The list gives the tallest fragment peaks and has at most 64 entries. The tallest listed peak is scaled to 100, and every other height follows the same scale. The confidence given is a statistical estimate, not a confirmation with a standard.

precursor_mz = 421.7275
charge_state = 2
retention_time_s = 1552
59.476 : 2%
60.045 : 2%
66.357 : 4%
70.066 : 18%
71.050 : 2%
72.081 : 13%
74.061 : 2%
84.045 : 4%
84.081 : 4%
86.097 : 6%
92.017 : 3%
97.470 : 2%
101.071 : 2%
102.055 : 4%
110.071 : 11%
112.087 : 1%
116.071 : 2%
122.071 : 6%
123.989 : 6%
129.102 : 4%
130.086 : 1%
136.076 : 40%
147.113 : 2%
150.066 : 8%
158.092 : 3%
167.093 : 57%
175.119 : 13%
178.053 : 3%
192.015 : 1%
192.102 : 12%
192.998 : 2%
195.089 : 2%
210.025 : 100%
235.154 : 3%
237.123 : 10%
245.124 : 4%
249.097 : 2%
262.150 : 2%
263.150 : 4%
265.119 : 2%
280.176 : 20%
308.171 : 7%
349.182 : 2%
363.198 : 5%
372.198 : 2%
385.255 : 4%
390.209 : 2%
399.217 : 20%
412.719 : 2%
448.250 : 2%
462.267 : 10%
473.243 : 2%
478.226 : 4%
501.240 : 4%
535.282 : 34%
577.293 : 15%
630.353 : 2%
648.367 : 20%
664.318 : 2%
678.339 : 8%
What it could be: {"[Carbamidomethyl]-HLSSVSR": 0.55, "H[Carbamidomethyl]LSSVSR": 0.30}
Too few site-determining ions to place the modification firmly.
Source protein: Cytochrome b-c1 complex subunit 1, mitochondrial (Uqcrc1, Q9CZ13); Location: 249-255; Taxon: Mus musculus
Identified fragments (top candidate):
mz,ion
60.05,S immonium
72.08,V immonium
86.10,L/I immonium
110.07,H immonium
112.09,R-NH3 immonium
158.09,y1-NH3
167.09,a1
175.12,y1
195.09,b1
245.12,y2-NH3
262.15,y2
280.18,a2
308.17,b2
412.72,prec-H2O²⁺
448.25,y4
535.28,y5
630.35,y6-H2O
648.37,y6

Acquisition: The sample under study is from Mus musculus. Sample details: genotype: wild type. The digest was prepared with trypsin. Acquired on Q Exactive Plus with HCD.